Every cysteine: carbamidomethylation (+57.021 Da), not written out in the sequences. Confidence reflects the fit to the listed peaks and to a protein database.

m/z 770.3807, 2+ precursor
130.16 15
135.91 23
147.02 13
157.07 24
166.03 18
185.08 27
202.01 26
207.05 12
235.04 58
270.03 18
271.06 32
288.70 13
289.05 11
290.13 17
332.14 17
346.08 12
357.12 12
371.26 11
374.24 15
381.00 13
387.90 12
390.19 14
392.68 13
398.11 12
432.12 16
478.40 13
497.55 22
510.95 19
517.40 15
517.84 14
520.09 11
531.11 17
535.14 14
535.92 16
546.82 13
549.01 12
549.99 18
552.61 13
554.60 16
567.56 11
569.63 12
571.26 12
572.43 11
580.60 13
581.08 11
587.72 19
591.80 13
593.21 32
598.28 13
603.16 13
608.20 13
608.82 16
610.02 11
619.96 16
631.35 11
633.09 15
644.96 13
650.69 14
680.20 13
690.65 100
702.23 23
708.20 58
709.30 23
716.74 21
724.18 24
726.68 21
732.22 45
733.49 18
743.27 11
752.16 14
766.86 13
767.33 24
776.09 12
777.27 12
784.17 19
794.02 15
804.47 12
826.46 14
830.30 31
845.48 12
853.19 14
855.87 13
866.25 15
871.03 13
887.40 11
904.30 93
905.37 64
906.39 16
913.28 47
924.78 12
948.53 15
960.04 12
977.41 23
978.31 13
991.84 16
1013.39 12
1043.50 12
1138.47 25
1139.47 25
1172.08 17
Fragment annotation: 147.02 (y1); 202.01 (b2); 271.06 (b3-H2O); 289.05 (b3); 332.14 (y4); 593.21 (y7); 608.20 (a6); 708.20 (y8); 709.30 (y8 isotope); 904.30 (y10); 905.37 (y10 isotope); 1138.47 (y12)
Peptide candidates:
#1 SNSIPHPVN(+0.98)GFGGGAK [98%]
PTMs: deamidation on N9; Elemental formula: C67H102N20O22; Calculated mass: 1538.7478 Da; Precursor error: -0.6 ppm; Backbone bonds with an ion: 8 of 15; Protein's organism: Trichodesmium erythraeum; Observed mass: 1538.747 Da; Residues whose order the peaks leave open: S1-N2, P5-H6, P7-V8, G10-G12, G13-A15

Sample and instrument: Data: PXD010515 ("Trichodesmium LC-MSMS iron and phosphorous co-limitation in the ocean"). The material is from Trichodesmium erythraeum IMS101. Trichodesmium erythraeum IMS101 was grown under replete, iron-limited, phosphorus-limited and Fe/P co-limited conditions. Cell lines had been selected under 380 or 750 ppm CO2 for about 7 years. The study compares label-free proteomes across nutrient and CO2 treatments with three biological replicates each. Conditions of this sample: strain: IMS101. Proteins were cut into peptides with trypsin. The data come from Orbitrap Fusion. Expect fragment mass errors of up to 0.5 m/z.